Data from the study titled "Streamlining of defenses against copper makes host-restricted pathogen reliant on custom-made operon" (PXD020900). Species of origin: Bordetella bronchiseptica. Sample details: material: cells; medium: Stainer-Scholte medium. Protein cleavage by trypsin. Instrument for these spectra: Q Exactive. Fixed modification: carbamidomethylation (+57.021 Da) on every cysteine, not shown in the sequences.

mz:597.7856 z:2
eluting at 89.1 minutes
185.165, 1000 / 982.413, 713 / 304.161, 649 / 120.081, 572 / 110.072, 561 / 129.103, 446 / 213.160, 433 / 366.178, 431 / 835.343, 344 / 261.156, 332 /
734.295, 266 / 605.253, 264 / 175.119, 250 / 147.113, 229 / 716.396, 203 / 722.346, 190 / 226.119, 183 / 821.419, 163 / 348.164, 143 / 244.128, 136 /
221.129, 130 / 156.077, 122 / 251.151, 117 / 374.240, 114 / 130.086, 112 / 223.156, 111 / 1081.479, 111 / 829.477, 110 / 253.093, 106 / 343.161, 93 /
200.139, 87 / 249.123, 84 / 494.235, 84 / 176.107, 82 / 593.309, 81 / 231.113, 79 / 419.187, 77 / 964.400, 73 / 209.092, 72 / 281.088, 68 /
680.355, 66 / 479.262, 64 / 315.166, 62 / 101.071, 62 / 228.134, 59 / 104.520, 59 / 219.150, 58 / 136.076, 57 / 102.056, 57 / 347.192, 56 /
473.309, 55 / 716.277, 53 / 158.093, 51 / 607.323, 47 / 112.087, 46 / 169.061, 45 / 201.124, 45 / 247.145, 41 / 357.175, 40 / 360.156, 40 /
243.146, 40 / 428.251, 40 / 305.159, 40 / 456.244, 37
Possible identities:
* IVFTEGEDER: high
Elemental formula: C51H79N13O20 | Calculated monoisotopic mass: 1193.5564 Da | Backbone bonds with an ion: 8 of 9 | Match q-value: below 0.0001 | Order not fixed by the main ion series: G6-E7
Interpreted peaks: 175.119: y1, 304.161: y2, 419.187: y3, 605.253: y5, 734.295: y6, 835.343: y7, 982.413: y8, 1081.479: y9, 213.160: b2, 158.093: y1-NH3, 716.277: y6-H2O, 964.400: y8-H2O, 185.165: a2, 219.150: internal-VF-CO, 221.129: internal-FT-CO, 231.113: internal-FT-H2O, 247.145: internal-VF, 249.123: internal-FT, 102.056: imm E, 112.087: imm R-NH3, 120.081: imm F
Likely also present: LDHLGADVINK [z=2] - 147.113: y1, 261.156: y2, 366.178: b3, 374.240: y3, 473.309: y4, 479.262: b4, 607.323: b6, 716.396: y7, 722.346: b7, 821.419: b8, 829.477: y8